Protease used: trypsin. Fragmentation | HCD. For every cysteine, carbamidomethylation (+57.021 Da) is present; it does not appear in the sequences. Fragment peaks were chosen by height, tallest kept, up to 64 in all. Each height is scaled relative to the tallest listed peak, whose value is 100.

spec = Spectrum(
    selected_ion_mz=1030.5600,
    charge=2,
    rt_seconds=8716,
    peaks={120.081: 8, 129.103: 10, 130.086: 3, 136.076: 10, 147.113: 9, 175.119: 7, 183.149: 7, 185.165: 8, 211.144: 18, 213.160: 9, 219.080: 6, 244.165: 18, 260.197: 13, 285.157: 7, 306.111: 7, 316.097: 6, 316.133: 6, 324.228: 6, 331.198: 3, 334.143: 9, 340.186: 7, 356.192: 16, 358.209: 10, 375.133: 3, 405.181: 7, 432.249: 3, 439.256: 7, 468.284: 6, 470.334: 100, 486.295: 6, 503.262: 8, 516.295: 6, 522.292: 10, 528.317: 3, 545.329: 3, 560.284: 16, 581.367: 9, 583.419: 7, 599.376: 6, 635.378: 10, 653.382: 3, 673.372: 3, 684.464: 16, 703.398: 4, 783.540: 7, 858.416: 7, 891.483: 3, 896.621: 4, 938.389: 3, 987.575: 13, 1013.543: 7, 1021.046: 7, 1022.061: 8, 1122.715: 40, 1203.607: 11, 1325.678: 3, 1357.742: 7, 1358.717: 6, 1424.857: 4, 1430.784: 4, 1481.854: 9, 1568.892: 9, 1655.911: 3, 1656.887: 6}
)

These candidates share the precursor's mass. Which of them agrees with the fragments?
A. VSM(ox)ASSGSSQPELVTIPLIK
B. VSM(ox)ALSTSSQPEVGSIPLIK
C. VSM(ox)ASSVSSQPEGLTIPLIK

Answer: A

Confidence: 0.90
Interpreted peaks:
| m/z | ion |
|---|---|
| 147.113 | y1 |
| 260.197 | y2 |
| 470.334 | y4 |
| 583.419 | y5 |
| 684.464 | y6 |
| 783.540 | y7 |
| 896.621 | y8 |
| 1122.715 | y10 |
| 1481.854 | y14 |
| 1568.892 | y15 |
| 1655.911 | y16 |
| 334.143 | b3 |
| 405.181 | b4 |
| 938.389 | b10 |
| 129.103 | y1-H2O |
| 130.086 | y1-NH3 |
| 316.133 | b3-H2O |
| 183.149 | int. IP-CO |
| 185.165 | int. LV-CO |
| 211.144 | int. IP |
| 213.160 | int. LV |
| 219.080 | int. M(ox)A |
| 306.111 | int. SM(ox)A |
| 324.228 | int. IPL |
| 340.186 | int. PEL |
| 439.256 | int. PELV |